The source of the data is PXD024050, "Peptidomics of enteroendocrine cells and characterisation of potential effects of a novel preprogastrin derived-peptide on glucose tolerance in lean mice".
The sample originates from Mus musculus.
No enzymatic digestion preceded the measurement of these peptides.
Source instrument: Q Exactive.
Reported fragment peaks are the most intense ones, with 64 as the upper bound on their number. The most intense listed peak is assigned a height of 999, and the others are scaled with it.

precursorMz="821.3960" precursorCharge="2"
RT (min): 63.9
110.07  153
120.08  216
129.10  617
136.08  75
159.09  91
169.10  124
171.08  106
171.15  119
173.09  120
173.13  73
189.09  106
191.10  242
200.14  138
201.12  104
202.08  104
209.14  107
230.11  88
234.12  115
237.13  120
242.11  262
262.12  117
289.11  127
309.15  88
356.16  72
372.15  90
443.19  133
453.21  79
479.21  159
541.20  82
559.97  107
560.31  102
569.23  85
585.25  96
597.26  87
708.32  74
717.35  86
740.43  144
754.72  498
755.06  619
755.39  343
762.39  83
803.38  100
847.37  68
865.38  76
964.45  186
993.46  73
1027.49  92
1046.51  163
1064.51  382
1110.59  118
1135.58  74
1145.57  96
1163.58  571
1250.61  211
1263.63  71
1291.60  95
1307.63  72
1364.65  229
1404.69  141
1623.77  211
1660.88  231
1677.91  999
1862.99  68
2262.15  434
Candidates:
  KAPGFGGFGSSAVSGGSTA - confident, 99%
Modifications: none
Formula: C71H108N20O25
Calculated mass: 1640.7794 Da
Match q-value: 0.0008
Protein: Coatomer subunit delta (Arcn1, Q5XJY5)
Location: 179-197
Organism: Mus musculus
Precursor neutral mass: 1640.777 Da
Peak labels:
  120.08 immonium F
  173.09 y2-H2O
  191.10 y2
  200.14 b2
  202.08 int SGG
  262.12 int GFG
  289.11 int SGGS
  479.21 y6
  717.35 b17-H2O++
  762.39 b8
  993.46 b11
  1046.51 b12-H2O
  1064.51 b12
  1135.58 a13
  1145.57 b13-H2O
  1163.58 b13
  1250.61 b14
  1307.63 b15
  1364.65 b16